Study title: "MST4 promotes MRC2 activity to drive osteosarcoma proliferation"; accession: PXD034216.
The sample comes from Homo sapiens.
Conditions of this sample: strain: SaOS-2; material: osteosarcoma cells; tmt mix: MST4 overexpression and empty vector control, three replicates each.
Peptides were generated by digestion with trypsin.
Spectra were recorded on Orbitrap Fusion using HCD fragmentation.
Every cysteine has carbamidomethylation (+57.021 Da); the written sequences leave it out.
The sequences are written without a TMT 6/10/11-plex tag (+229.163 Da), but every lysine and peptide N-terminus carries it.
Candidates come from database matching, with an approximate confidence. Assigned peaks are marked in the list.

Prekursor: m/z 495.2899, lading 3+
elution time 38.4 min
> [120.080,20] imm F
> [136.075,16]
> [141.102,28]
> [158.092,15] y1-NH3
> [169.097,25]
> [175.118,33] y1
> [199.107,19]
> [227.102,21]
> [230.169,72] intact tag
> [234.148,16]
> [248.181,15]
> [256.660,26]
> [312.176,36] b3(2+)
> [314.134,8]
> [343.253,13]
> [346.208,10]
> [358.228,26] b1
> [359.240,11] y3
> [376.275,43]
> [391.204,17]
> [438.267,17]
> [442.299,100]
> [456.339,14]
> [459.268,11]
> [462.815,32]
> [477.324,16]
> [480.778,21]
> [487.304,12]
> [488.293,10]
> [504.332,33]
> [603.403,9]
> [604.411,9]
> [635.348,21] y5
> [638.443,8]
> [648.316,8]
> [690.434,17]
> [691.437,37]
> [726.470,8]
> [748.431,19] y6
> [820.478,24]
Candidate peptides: {"QHQIIFEAIR": "firm, 99%"}
Modifications: only the fixed ones | Calculated mass: 1482.8510 Da | Error: -2.1 ppm | Intensity explained: 28% | Cleavages seen: 6 of 9 | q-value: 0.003 | Protein match: MAM domain-containing protein 2 (MAMDC2, Q7Z304) | Location: 635-644 | Observed mass: 1482.848 Da